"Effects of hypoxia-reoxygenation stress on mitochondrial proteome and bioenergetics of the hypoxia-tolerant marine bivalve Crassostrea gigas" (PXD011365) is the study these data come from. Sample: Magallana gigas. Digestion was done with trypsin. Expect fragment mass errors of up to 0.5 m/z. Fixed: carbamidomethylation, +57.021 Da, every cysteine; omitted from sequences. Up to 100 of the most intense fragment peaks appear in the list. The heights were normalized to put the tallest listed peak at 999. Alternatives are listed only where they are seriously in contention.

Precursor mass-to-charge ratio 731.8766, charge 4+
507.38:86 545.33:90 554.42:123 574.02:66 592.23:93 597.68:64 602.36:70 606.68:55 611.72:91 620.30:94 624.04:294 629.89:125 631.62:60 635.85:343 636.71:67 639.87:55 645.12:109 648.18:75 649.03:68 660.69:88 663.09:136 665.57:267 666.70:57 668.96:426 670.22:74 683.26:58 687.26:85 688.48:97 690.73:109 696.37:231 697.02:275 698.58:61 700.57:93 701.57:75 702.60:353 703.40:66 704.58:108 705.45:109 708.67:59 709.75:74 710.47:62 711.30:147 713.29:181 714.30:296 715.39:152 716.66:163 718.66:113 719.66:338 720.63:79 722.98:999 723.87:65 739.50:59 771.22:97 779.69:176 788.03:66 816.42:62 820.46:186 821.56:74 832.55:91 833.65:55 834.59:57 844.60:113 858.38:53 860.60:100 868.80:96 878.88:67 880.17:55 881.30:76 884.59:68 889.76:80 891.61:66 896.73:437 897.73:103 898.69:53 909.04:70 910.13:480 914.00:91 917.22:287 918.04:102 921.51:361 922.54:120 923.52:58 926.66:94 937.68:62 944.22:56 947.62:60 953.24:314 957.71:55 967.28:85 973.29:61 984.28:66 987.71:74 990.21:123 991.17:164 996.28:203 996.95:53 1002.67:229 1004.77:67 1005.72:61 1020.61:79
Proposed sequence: HVNFIQLNDGTGKPAAQIVTSPEICSK
Probability correct: 98%
Modifications: only the fixed ones
Calculated monoisotopic mass: 2923.4862 Da
Mass error: -3.0 ppm
Explained intensity: 21%
Backbone bonds with an ion: 8 of 26
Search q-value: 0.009
Order not fixed by the main ion series: H1-Q6, L7-P14, S21-E23, I24-K27
Annotation:
| m/z | ion |
|---|---|
| 507.38 | y4 |
| 820.46 | y7 |
| 921.51 | y8 |
| 1020.61 | y9 |
| 702.60 | y13++ |
| 739.50 | b6 |
| 832.55 | b16++ |
| 896.73 | b17++ |
| 953.24 | b18++ |
| 635.85 | b18+++ |
| 668.96 | b19+++ |
| 821.56 | y7 13C |